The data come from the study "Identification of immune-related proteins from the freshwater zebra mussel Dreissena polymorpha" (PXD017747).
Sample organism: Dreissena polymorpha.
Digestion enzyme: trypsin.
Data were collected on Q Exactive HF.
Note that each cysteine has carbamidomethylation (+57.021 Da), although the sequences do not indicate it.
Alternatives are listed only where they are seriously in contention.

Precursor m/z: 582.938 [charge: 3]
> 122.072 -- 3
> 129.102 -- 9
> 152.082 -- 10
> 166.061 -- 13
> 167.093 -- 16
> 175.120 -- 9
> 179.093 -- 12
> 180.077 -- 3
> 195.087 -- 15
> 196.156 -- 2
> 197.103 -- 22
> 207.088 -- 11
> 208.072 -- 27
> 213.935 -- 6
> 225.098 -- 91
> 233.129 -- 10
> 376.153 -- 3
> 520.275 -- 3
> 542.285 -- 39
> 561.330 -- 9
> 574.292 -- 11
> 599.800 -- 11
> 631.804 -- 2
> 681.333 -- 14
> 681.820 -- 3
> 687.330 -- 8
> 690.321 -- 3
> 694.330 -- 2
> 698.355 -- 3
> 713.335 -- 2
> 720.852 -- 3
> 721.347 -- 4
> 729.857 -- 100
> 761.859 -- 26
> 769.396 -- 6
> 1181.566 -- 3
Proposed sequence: SHPYDTGRAPM[Oxidation]QQSR [strong]
Mods: oxidation on M11
Calculated monoisotopic mass: 1745.7904 Da
Intensity explained: 68%
Bonds covered: 5 of 14
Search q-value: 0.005
Source protein: K Homology domain-containing protein (DPMN_083149, A0A9D4BAU4)
Protein's organism: Dreissena polymorpha
Measured neutral mass: 1745.792 Da
Residues whose order the peaks leave open: S1-H2, T6-S14
Annotated peaks:
175.120: y1
197.103: a2
207.088: b2-H2O
225.098: b2
376.153: int PYD
542.285: y10-CH4SO^2
574.292: y10^2
599.800: y11-CH4SO^2
631.804: y11^2
681.333: y12-CH4SO^2
690.321: int PYDTGR
713.335: y12^2
729.857: y13-CH4SO^2
761.859: y13^2
769.396: y7-CH4SO